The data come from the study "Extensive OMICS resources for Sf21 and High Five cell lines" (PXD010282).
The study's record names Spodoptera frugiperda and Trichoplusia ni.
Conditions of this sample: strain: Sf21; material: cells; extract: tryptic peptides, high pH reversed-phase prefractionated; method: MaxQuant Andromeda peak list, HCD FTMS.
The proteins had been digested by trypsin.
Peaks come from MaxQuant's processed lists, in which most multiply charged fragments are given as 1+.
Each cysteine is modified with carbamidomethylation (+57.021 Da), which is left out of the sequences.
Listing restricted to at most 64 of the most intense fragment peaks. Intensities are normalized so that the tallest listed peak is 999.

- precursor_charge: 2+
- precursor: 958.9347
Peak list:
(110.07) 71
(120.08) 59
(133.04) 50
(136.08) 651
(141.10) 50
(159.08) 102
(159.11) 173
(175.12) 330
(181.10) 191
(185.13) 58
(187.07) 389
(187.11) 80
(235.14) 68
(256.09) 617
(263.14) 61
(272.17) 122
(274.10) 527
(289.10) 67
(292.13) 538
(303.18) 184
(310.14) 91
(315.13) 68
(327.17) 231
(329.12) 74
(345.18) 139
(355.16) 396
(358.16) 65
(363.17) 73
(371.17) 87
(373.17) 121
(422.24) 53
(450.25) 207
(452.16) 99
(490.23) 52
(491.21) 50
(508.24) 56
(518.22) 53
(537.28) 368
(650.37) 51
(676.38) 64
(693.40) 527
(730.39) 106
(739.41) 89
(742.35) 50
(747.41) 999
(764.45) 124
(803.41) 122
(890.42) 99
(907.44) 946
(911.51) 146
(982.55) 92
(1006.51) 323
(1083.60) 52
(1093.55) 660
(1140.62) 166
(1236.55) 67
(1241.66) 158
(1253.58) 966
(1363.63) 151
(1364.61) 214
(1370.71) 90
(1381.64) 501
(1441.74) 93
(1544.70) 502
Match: GESVYQCSVCPLSFQR
Conf.: very high
Other possibilities: n/a
Modified residues: only the fixed ones
Precursor mass error: -0.4 ppm
Share of listed intensity explained: 78%
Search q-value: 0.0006
Stretches of unproven order: G1-E2
Peaks accounted for:
747.41,y6+
1253.58,y10+
907.44,y7+
1093.55,y9+
136.08,imm(Y)
256.09,b3-H2O+
292.13,internal-YQ
274.10,b3+
1544.70,y12+
1381.64,y11+
355.16,b4-H2O+
187.07,b2+
537.28,y4+
175.12,y1+
1006.51,y8+
1364.61,y11-NH3+
450.25,y3+
303.18,y2+
159.11,internal-SV-CO
1363.63,y11-H2O+
345.18,a4+
373.17,b4+
730.39,y6-NH3+
159.08,a2+
890.42,y7-NH3+
452.16,internal-YQC
187.11,internal-SV
363.17,internal-SFQ
235.14,internal-VY-CO
1236.55,y10-NH3+
289.10,internal-QC
263.14,internal-VY
120.08,imm(F)
518.22,b5-H2O+
650.37,y5+
133.04,imm(C(cam))